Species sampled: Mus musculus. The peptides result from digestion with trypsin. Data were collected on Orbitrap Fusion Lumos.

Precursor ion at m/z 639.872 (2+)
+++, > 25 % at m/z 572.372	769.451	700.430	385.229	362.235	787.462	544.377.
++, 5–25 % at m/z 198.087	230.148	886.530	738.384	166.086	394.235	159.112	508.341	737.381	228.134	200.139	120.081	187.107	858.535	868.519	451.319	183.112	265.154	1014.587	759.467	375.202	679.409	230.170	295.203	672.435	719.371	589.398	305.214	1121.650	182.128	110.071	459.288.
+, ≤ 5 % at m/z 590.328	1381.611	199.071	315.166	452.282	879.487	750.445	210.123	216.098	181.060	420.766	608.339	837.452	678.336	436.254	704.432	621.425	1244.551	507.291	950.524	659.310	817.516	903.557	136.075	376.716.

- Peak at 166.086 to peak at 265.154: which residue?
  The difference is 99.068, which corresponds to valine (V), residue mass 99.068.

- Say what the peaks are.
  {"b3": 572.372, "b5-H2O": 769.451, "b4": 700.430, "b1": 362.235, "b5": 787.462, "a3": 544.377, "internal QS-H2O": 198.087, "b6": 886.530, "y1": 166.086, "internal SV-CO": 159.112, "internal VQ": 228.134, "internal VQ-CO": 200.139, "F immonium": 120.081, "internal SV": 187.107, "a6": 858.535, "b6-H2O": 868.519, "y2": 265.154, "b7": 1014.587, "a5": 759.467, "y3-H2O": 375.202, "a4": 672.435, "tag ion": 305.214, "b2": 459.288, "internal QSV": 315.166, "internal QS": 216.098}

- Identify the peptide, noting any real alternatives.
  (tmtpro)-GPLQSVQVF, probability 0.99

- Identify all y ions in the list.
  y1 and y2.

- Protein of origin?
  Small ribosomal subunit protein uS9 (Rps16, P14131), residues 5 to 13.

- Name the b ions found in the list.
  b1, b2, b3, b4, b5, b6 and b7.